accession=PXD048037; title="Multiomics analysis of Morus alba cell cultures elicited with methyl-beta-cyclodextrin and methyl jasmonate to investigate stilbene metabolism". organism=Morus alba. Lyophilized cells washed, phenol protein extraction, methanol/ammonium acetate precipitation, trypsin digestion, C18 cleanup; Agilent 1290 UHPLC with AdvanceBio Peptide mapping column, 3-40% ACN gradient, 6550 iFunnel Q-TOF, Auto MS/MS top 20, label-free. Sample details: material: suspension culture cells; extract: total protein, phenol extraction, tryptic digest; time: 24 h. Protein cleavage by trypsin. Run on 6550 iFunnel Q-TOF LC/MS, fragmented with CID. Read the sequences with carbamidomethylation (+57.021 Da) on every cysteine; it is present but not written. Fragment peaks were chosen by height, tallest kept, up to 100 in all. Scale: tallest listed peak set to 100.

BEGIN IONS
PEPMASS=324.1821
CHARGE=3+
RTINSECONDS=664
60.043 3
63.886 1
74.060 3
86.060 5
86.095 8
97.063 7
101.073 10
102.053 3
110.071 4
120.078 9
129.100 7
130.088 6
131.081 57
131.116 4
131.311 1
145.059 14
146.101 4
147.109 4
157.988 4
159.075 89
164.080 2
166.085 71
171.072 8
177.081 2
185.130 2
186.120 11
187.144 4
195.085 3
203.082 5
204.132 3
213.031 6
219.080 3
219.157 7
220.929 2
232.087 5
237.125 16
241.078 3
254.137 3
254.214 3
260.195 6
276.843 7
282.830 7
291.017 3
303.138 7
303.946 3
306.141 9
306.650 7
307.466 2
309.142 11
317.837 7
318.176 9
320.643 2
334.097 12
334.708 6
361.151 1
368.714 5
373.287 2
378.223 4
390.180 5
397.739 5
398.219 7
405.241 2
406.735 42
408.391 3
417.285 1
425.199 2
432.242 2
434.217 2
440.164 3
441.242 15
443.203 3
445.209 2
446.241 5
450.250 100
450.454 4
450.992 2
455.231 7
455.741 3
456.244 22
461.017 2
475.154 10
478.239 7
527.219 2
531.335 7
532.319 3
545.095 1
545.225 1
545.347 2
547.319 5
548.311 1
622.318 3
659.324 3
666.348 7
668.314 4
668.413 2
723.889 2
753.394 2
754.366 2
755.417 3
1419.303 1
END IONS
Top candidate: ASGSHGTLLK, very high
Elemental formula: C41H71N13O14
Calculated mass: 969.5243 Da
Precursor error: +0.1 ppm
Share of listed intensity explained: 46%
Cleavages seen: 7 of 9
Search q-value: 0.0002
Protein match: Dihydrolipoamide acetyltransferase component of pyruvate dehydrogenase complex (L484_016821, W9SF29)
Protein positions: 349-358
Fragment matches: {"74.060": "y(1)++", "86.095": "immonium L/I", "110.071": "immonium H", "130.088": "y(1)-NH3+", "131.081": "a(2)+", "145.059": "internal-SG", "159.075": "b(2)+", "187.144": "y(3)++", "260.195": "y(2)+", "318.176": "precursor-H2O+++", "334.708": "y(6)++", "373.287": "y(3)+", "378.223": "y(7)++", "398.219": "y(8)-NH3++", "406.735": "y(8)++", "441.242": "y(9)-H2O++", "450.250": "y(9)++", "668.413": "y(6)+"}